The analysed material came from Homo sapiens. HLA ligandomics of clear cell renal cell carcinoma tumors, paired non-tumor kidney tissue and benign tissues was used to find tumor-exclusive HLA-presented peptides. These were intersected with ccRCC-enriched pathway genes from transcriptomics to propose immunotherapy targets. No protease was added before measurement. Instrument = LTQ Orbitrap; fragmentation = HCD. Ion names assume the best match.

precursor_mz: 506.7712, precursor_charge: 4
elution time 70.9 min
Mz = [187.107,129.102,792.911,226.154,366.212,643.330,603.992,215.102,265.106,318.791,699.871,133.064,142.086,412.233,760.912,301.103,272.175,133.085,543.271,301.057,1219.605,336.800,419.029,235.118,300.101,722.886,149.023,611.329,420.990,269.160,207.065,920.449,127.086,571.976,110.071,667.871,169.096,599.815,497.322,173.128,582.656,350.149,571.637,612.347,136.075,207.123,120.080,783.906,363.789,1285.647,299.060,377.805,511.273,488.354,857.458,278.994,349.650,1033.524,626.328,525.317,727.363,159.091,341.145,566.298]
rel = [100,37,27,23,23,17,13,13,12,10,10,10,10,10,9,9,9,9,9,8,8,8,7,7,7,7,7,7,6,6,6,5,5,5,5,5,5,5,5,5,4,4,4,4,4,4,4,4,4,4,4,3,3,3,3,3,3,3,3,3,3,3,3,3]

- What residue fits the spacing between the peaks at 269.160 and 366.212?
  gap=97.052; residue=proline (P); residue mass=97.053

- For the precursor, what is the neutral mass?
  The calculation (m/z − 1.00728) × 4 returns 2023.056 Da.

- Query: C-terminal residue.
  L/I, that is, leucine or isoleucine.

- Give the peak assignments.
  Imm-H	110.071
Imm-W	159.091
a2	187.107
internal PH-CO	207.123
b2	215.102
internal PK	226.154
internal PH	235.118
y2	269.160
y3	366.212
internal PKW	412.233
y9-CH4SO++	511.273
internal PKWI	525.317
y9++	543.271
y14+++	571.637
y14+++ M+1	571.976
y10++	599.815
y15+++	603.992
y11-CH4SO++	611.329
internal PKWIS	612.347
b5	626.328
y11++	643.330
y12-CH4SO++	667.871
y12++	699.871
y13-CH4SO++	760.912
y13-H2O++	783.906
y13++	792.911
y11	1285.647

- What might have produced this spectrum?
  DVPKWISIM(+15.99)TERSVPHL (0.99)

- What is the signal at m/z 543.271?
  m/z 543.271 is assigned as y9++, that is, the last 9 residues (MTERSVPHL), charge 2+.

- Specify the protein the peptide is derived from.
  Annexin A2 (ANXA2, P07355), residues 209 to 225 (not unique: other genes encoding it, 1).